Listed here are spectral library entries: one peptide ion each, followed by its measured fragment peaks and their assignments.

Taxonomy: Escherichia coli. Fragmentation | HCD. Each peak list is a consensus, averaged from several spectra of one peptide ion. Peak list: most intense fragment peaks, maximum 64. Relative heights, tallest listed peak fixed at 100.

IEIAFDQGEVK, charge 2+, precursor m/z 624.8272
87.10 [6.4]
102.06 [9.8] "immonium E"
104.05 [14.3]
110.07 [15.0]
116.07 [6.7]
120.08 [51.3] "immonium F"
129.10 [19.6] "y1-H2O"
130.09 [7.1] "y1-NH3"
136.08 [14.6]
143.12 [11.7]
147.11 [15.4] "y1"
157.13 [15.2]
169.13 [14.1]
171.11 [6.2]
175.09 [20.1]
175.12 [10.1]
183.15 [9.1]
185.13 [13.6]
187.14 [6.3]
197.13 [9.2]
201.12 [7.6]
203.08 [9.7]
211.14 [12.7]
215.14 [77.3] "a2"
217.14 [16.2]
219.15 [6.4]
226.12 [7.1]
229.16 [13.0] "y2-NH3"
231.10 [6.5]
243.13 [100.0] "b2"
244.13 [12.2] "b2 M+1"
245.13 [8.0]
246.18 [8.3] "y2"
251.15 [8.1]
263.14 [18.6]
272.14 [9.8]
273.14 [12.1]
283.14 [6.9]
284.10 [12.0]
288.13 [19.8]
301.13 [84.4]
306.15 [6.9]
314.17 [7.7] "internal EIA"
326.21 [22.7]
356.22 [10.8] "b3"
376.20 [39.2]
388.23 [9.6]
414.21 [87.5]
432.25 [10.3] "y4"
503.26 [7.0]
543.28 [8.1] "y5-NH3"
560.30 [16.5] "y5"
582.31 [10.2]
631.32 [12.0]
675.33 [17.5] "y6"
744.40 [14.4]
776.41 [10.4]
822.40 [32.2] "y7"
845.45 [37.8]
860.40 [10.3]
893.44 [42.8] "y8"
944.52 [10.0]
1006.52 [35.0] "y9"
1135.56 [7.9] "y10"
Match confidence: almost certain, 99%

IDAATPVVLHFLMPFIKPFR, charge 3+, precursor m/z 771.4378
169.14 [17.0]
175.12 [24.8] "y1"
183.15 [24.3]
187.15 [18.8]
197.13 [32.4]
201.12 [23.1] "a2"
211.15 [18.7]
212.10 [31.1]
215.14 [27.6]
226.12 [16.5]
227.10 [15.6]
229.12 [38.5] "b2"
229.16 [71.2]
230.12 [16.2]
244.13 [32.5]
245.11 [63.6]
261.13 [16.1]
283.14 [16.8]
297.16 [19.0]
300.16 [22.6] "b3"
310.22 [32.2]
315.17 [25.7]
325.19 [14.8]
326.21 [29.1]
337.23 [16.0]
365.22 [18.1]
396.23 [15.3]
428.22 [16.4]
476.28 [23.1]
485.79 [66.1]
499.31 [46.2]
525.78 [14.3]
526.28 [17.3]
554.30 [16.5]
575.34 [16.8]
609.35 [13.6]
672.36 [20.1]
702.42 [35.4]
744.41 [14.2] "b14-H2O^2+"
765.45 [35.6]
816.48 [23.4]
873.51 [38.3]
876.49 [15.8]
888.52 [43.9]
900.02 [23.1]
904.55 [32.6] "y7"
921.05 [39.2] "y15^2+"
935.54 [32.6]
936.50 [59.4]
970.56 [100.0]
993.54 [14.5]
1029.57 [26.9]
1035.59 [14.6] "y8"
1042.60 [14.7] "y18^2+"
1050.07 [22.1]
1080.09 [25.9]
1084.60 [22.6]
1095.58 [18.5]
1100.11 [23.1] "y19^2+"
1113.59 [22.3]
1117.59 [23.7]
1148.67 [20.3] "y9"
1295.73 [22.7] "y10"
1432.80 [18.8] "y11"
Match confidence: almost certain, 99%